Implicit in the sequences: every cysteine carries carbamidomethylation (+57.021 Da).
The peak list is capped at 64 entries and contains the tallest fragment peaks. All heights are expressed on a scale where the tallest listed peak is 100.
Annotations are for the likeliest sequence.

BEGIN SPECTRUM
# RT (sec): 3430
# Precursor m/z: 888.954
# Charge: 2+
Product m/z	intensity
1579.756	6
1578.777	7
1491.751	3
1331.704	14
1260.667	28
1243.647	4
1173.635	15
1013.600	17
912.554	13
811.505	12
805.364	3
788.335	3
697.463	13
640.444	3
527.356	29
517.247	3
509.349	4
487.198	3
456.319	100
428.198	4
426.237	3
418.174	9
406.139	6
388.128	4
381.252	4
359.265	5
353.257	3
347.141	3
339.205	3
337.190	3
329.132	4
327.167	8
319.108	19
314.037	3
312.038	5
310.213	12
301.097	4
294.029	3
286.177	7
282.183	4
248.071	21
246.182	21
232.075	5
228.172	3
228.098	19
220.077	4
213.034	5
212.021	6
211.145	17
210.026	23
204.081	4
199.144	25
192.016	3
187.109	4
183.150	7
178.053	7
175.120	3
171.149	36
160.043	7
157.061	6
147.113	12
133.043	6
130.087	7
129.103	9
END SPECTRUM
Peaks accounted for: 129.103 y(1)-H2O, 130.087 y(1)-NH3, 133.043 imm C(cam), 147.113 y(1), 171.149 a(2), 183.150 internal PL-CO, 187.109 internal VS, 199.144 b(2), 204.081 internal CA-CO, 211.145 internal PL, 220.077 internal SC-CO, 228.172 y(2)-H2O, 232.075 internal CA, 246.182 y(2), 248.071 internal SC, 282.183 internal LAP, 286.177 b(3), 301.097 internal SCA-H2O, 310.213 internal PLV, 319.108 internal SCA, 339.205 internal GLAP, 347.141 internal VSC, 359.265 y(3), 381.252 internal APLV, 406.139 internal SCAS, 418.174 internal VSCA, 428.198 b(4)-H2O, 456.319 y(4), 517.247 b(5), 527.356 y(5), 640.444 y(6), 697.463 y(7), 811.505 y(8), 912.554 y(9), 1013.600 y(10), 1173.635 y(11), 1243.647 y(12)-NH3, 1260.667 y(12), 1331.704 y(13), 1578.777 y(15)
Ranking: {"VVSCASCTTNGLAPLVK": "99%"}
Chemical formula: C74H129N21O25S2
Matched intensity: 79%
Bond coverage: 15 of 16
Protein match: Glyceraldehyde-3-phosphate dehydrogenase (BN1205_016300, V5BMS8)
Position in protein: 792-808
Protein's organism: Toxoplasma gondii
Neutral mass: 1775.893 Da

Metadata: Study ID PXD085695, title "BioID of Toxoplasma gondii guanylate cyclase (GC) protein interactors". The material is from Toxoplasma gondii RH. The study looks for proteins that interact with the Toxoplasma gondii guanylate cyclase (GC) complex using BioID proximity labeling. Tachyzoites expressing endogenously tagged GC-BirA-3HA and parental untagged tachyzoites were labeled with biotin, and biotinylated proteins were captured on streptavidin beads and identified by LC-MS/MS, with two biological replicates per line. Recorded for this sample: strain: RH; material: tachyzoites (purified from human foreskin fibroblasts); treatment: biotin 160 µM; time: 18 h; medium: D10 medium on human foreskin fibroblasts; extract: streptavidin pull-down of biotinylated proteins, on-bead trypsin digest. Protease for the digest: trypsin. Spectrometer: Q Exactive.